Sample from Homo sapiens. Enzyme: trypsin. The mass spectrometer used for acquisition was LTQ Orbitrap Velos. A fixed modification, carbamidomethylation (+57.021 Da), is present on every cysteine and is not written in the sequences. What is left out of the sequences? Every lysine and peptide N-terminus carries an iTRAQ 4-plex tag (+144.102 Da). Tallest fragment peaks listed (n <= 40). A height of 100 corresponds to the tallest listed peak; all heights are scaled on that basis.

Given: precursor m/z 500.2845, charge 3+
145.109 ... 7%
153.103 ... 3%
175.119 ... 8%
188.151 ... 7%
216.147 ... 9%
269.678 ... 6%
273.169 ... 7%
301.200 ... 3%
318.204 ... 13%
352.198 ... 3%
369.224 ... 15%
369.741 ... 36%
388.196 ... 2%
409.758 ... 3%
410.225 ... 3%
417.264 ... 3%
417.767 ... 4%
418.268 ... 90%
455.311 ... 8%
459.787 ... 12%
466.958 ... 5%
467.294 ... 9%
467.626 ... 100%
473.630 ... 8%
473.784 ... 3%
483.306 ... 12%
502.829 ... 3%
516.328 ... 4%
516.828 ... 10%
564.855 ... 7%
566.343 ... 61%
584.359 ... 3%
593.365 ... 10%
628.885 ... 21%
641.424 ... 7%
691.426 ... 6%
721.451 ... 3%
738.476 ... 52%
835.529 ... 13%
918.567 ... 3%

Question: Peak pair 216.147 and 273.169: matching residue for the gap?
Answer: Observed 57.022, residue mass 57.021, matched to glycine (G).

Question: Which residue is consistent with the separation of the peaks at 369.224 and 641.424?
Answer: The gap amounts to 272.200; the matching residue is lysine (K) with an iTRAQ 4-plex tag at residue mass 272.197.

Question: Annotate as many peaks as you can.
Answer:
mz,ion
175.119,y1 +R
369.224,y3 +PP
641.424,y4 +K
738.476,y5 +P
369.741,y5++
835.529,y6 +P
418.268,y6++
216.147,b1 +A
273.169,b2 +G
483.306,b4 +PL
721.451,y5-NH3
409.758,y6-NH3++
918.567,y7-H3PO4
459.787,y7-H3PO4++
516.328,y8-H3PO4++
564.855,y9-H3PO4++
593.365,y10-H3PO4++
566.343,b5-H3PO4
516.828,b8-H3PO4++
188.151,a1
455.311,a4
467.626,parent-H3PO4+++
145.109,whole tag

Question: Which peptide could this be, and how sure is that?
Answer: AGPLT(+79.97)PPKPPR
Certainty: almost certain, 99%
Could also be: none found

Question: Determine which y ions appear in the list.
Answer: y1, y3, y4, y5 and y6.

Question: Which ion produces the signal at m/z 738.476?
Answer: Identity of m/z 738.476: y5 - the last 5 residues (PKPPR), charge 1+.

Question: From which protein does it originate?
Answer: Disks large homolog 5 (DLG5, Q8TDM6), residues 1007 to 1017.

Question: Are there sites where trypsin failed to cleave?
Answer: No, none.